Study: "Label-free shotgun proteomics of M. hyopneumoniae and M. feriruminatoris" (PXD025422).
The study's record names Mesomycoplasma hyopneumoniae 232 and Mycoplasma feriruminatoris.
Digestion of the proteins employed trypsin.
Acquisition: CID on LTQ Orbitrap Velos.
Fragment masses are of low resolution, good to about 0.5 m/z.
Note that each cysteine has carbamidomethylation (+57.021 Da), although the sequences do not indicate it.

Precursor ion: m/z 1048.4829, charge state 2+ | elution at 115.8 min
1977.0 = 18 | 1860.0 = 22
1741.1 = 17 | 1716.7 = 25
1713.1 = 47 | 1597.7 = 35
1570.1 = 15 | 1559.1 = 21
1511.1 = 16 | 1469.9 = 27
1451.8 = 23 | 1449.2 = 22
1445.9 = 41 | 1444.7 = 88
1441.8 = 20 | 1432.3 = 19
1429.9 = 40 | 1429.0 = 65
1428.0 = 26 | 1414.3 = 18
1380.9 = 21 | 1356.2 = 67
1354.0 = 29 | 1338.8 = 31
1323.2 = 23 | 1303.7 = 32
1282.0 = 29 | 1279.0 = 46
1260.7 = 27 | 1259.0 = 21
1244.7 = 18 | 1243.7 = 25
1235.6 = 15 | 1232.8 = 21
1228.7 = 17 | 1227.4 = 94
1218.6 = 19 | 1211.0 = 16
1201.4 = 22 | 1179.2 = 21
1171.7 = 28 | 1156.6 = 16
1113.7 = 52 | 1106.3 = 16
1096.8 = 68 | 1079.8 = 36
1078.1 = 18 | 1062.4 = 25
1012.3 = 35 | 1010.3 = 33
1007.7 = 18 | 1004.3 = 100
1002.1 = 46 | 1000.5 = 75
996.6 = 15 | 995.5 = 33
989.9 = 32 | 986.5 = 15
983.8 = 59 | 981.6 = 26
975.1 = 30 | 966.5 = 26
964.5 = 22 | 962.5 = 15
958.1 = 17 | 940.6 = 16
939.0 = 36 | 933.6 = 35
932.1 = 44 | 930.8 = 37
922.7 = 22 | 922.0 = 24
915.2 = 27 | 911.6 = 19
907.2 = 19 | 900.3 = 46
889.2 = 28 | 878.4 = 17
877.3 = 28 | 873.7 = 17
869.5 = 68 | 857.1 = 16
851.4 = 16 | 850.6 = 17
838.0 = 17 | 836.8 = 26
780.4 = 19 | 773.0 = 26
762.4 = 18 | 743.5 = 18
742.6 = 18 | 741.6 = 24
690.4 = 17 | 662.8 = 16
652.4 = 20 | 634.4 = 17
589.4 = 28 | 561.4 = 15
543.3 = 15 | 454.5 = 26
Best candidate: IYFNNPSFLMQNQDFFA
Match confidence: near certain, 99%
Monoisotopic mass: 2094.9509 Da
Intensity explained: 27%
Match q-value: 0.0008
Taxon: Mesomycoplasma hyopneumoniae
What each peak is:
b5-H2O: 634.4
b5: 652.4
y6: 741.6
y7: 869.5
b8-NH3: 966.5
b8: 983.8
y8: 1000.5
b9: 1096.8
y9: 1113.7
y10-NH3: 1243.7
y10-NH3 isotope: 1244.7
y10: 1260.7
y12: 1444.7
y12 isotope: 1445.9
b12-H2O: 1451.8
b12: 1469.9
y13: 1559.1
b13: 1597.7
b14: 1713.1
b15: 1860.0